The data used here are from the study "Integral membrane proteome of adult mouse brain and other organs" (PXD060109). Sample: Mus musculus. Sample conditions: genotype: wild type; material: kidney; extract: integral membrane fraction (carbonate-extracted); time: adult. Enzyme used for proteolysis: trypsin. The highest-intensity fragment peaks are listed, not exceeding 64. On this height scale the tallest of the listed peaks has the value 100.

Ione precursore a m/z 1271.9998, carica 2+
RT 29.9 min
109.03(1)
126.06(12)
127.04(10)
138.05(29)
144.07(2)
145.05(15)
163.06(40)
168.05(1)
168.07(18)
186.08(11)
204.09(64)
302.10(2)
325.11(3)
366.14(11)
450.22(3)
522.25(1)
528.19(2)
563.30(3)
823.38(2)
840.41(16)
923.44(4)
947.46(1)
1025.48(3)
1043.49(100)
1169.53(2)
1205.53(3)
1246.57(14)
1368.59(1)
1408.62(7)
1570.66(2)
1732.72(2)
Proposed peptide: YN(HexNAc2Hex8)ISSEK
Confidence: high
Molecular formula: C100H163N11O64; Monoisotopic mass: 2541.9838 Da; Mass error: +0.5 ppm; Cleavages seen: 2 of 6; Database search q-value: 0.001
Assigned peaks:
* 138.05 = HexNAc fragment
* 144.07 = HexNAc fragment
* 168.07 = HexNAc-2H2O
* 186.08 = HexNAc-H2O
* 204.09 = HexNAc
* 366.14 = HexHexNAc
* 450.22 = y4
* 522.25 = Y1 2+
* 528.19 = Hex2HexNAc
* 563.30 = y5
* 840.41 = Y0
* 1043.49 = Y1
* 1246.57 = Y2
* 1408.62 = Y3
* 1570.66 = Y4
* 1732.72 = Y5